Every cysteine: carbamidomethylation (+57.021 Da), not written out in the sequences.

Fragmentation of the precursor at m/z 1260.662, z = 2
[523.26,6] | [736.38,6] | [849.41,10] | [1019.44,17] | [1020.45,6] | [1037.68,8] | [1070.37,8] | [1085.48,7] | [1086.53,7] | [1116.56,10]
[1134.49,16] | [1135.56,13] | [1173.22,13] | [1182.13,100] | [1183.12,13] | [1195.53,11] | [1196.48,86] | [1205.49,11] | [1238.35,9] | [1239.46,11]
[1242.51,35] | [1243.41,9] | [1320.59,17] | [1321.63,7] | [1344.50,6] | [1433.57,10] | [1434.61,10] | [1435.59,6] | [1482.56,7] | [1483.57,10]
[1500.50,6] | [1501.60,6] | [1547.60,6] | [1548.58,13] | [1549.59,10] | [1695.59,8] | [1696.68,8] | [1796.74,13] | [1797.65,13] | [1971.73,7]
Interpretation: GVPQIEVTFDIDANGILNVSAVDK[Label:13C(6)], probability 90%
Elemental formula: C105[13C]6H180N28O38
Calculated mass: 2519.3215 Da
Intensity explained: 11%
Neutral mass: 2519.309 Da
Stretches of unproven order: G1-P3, I5-T8, F9-D10, I11-K24
Identified fragments:
[523.26,6] <?> | [736.38,6] <?> | [849.41,10] <y16^2+> | [1019.44,17] <?> | [1020.45,6] <?> | [1037.68,8] <?> | [1070.37,8] <y20^2+> | [1085.48,7] <?> | [1086.53,7] <b10> | [1116.56,10] <?>
[1134.49,16] <y21^2+> | [1135.56,13] <?> | [1173.22,13] <?> | [1182.13,100] <?> | [1183.12,13] <?> | [1195.53,11] <?> | [1196.48,86] <?> | [1205.49,11] <?> | [1238.35,9] <?> | [1239.46,11] <?>
[1242.51,35] <?> | [1243.41,9] <?> | [1320.59,17] <?> | [1321.63,7] <?> | [1344.50,6] <?> | [1433.57,10] <?> | [1434.61,10] <y14> | [1435.59,6] <y14 iso1> | [1482.56,7] <b14-NH3> | [1483.57,10] <?>
[1500.50,6] <?> | [1501.60,6] <?> | [1547.60,6] <?> | [1548.58,13] <?> | [1549.59,10] <?> | [1695.59,8] <?> | [1696.68,8] <?> | [1796.74,13] <?> | [1797.65,13] <?> | [1971.73,7] <?>

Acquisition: The sample comes from Homo sapiens. Experimental condition: strain: 293T; material: cell lysate; extract: streptavidin affinity purification. Digestion of the proteins employed trypsin. Data acquired on LTQ Orbitrap Velos. Fragment tolerance: 0.5 m/z.